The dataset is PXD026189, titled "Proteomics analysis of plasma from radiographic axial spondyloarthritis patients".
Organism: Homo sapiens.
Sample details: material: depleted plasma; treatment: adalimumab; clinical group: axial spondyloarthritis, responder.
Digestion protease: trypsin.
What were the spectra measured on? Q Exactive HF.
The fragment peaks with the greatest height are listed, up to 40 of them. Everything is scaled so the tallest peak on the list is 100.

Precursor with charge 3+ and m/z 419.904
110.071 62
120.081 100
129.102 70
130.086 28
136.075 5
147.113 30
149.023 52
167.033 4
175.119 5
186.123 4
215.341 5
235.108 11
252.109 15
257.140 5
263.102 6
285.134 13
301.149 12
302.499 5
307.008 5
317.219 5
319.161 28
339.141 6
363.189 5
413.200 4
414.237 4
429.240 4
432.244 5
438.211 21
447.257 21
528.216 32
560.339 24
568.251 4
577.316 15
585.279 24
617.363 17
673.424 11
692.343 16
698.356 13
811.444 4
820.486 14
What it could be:
* HNSVFLIKGDK | 99%
Matched intensity: 70% | Protein's organism: Homo sapiens
Marked peaks: imm. H at 110.071; imm. F at 120.081; y_1-H2O at 129.102; y_1-NH3 at 130.086; y_1 at 147.113; KG internal at 186.123; b_2 at 252.109; y_3-H2O at 301.149; y_3 at 319.161; b_3 at 339.141; IKGD internal at 414.237; y_4-H2O at 429.240; b_4 at 438.211; y_4 at 447.257; y_5 at 560.339; b_5-NH3 at 568.251; b_5 at 585.279; y_6 at 673.424; b_6 at 698.356; b_7 at 811.444; y_7 at 820.486